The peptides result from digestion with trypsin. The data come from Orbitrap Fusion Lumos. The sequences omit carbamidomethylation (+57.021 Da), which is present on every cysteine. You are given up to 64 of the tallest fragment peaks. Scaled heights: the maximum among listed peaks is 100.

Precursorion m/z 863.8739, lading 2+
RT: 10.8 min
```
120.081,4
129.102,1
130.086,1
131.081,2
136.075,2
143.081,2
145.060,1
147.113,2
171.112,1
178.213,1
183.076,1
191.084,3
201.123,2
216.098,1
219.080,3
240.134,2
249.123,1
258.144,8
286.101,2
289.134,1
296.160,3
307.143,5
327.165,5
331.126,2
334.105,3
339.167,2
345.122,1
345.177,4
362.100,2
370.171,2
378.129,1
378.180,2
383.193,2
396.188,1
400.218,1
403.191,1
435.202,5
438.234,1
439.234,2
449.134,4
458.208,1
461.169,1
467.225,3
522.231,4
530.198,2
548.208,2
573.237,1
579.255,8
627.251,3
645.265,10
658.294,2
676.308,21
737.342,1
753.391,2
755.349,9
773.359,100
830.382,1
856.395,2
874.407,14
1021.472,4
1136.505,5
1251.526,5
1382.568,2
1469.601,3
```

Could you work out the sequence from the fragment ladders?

For the precursor at m/z 863.8739 in charge state 2+, the neutral mass is 1725.733 Da.

y series (read from the C-terminus; start 19.018, water plus a proton):
y1 147.113: +128.095 = K
y2 307.143: +160.030 = C(+57.02)
y3 378.180: +71.037 = A
y4 435.202: +57.022 = G
y5 522.231: +87.029 = S
y6 579.255: +57.024 = G
y7 676.308: +97.053 = P
y8 773.359: +97.051 = P
y9 874.407: +101.048 = T
y10 1021.472: +147.065 = F
y11 1136.505: +115.033 = D
y12 1251.526: +115.021 = D
y13 1382.568: +131.042 = M
y14 1469.601: +87.033 = S
Last y ion to whole peptide (MH+): 257.14 = a mass that would fit E + K, or R + T

In the b series, reading runs from the N-terminus and begins at a proton (1.007):
b2 145.060: +144.053 = a mass that would fit G + S
b3 258.144: +113.084 = L/I
b4 345.177: +87.033 = S

Combined: <144.053>LSMDDFTPPGSGACK. These steps give only the mass of each gap. Mass does not tell L from I, so L stands for either.

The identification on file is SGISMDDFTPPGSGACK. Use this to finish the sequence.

SG accounts for the 144.053 gap (calc. 144.053).
Total: 1725.734 Da calculated, 1725.733 Da from the precursor.

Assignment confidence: 0.99
Assignments:
120.081 → imm. F
129.102 → y1-H2O+
130.086 → y1-NH3+
145.060 → b2+
147.113 → y1+
171.112 → int(GI)
191.084 → int(SM-CO)
201.123 → int(IS)
216.098 → int(SGA)
219.080 → int(SM)
240.134 → b3-H2O+
249.123 → int(FT)
258.144 → b3+
289.134 → y2-H2O+
296.160 → int(TPP)
307.143 → y2+
327.165 → b4-H2O+
334.105 → int(SMD)
339.167 → int(PPGS)
345.177 → b4+
362.100 → int(MDD)
370.171 → int(PGSGA)
378.129 → int(DDF)
378.180 → y3+
396.188 → int(PPGSG)
435.202 → y4+
449.134 → int(SMDD)
458.208 → b5-H2O+
467.225 → int(PPGSGA)
522.231 → y5+
530.198 → int(PGSGAC)
573.237 → b6-H2O+
579.255 → y6+
658.294 → y7-H2O+
676.308 → y7+
755.349 → y8-H2O+
773.359 → y8+
856.395 → y9-H2O+
874.407 → y9+
1021.472 → y10+
1136.505 → y11+
1251.526 → y12+
1382.568 → y13+
1469.601 → y14+